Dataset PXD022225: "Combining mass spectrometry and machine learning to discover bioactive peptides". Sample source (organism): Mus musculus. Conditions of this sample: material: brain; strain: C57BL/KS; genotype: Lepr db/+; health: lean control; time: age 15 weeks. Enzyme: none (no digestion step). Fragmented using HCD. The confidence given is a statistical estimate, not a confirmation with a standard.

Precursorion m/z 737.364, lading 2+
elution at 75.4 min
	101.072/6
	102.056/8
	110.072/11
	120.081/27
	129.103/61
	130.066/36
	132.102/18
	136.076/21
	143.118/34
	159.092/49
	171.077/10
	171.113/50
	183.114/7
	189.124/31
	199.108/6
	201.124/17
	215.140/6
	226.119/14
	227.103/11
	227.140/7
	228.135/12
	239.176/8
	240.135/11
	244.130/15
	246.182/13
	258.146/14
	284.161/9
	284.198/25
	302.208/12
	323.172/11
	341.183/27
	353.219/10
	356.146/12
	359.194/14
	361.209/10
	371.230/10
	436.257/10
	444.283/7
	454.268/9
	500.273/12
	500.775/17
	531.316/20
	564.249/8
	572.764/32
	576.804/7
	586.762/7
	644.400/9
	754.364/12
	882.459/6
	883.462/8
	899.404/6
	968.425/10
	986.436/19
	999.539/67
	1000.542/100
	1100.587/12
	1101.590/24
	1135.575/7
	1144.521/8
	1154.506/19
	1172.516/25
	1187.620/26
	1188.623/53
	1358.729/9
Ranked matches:
  INSFGHENSWIGL	99%
PTMs: none; Elemental formula: C67H96N18O20; Share of listed intensity explained: 22%; Backbone bonds with an ion: 6 of 12; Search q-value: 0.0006; Organism: Mus musculus; Order taken from the database: I1-N2, S3-N8
Labelled peaks:
  132.102 y1 +L
  189.124 y2 +G
  302.208 y3 +I
  228.135 b2 +IN
  899.404 b8
  986.436 b9 +S
  1172.516 b10 +W
  586.762 b10²⁺
  968.425 b9-H2O
  1154.506 b10-H2O
  1144.521 a10
  102.056 Imm-E
  110.072 Imm-H
  120.081 Imm-F
  159.092 Imm-W
Another precursor seems to contribute: LGISTPEELGLDKV (2+, m/z 735.91): b2 171.113, y2 246.182, b3 284.198, y3 361.209, b4 371.230, y5 531.316, y6 644.400, y9 999.539, y10 1100.587, y11 1187.620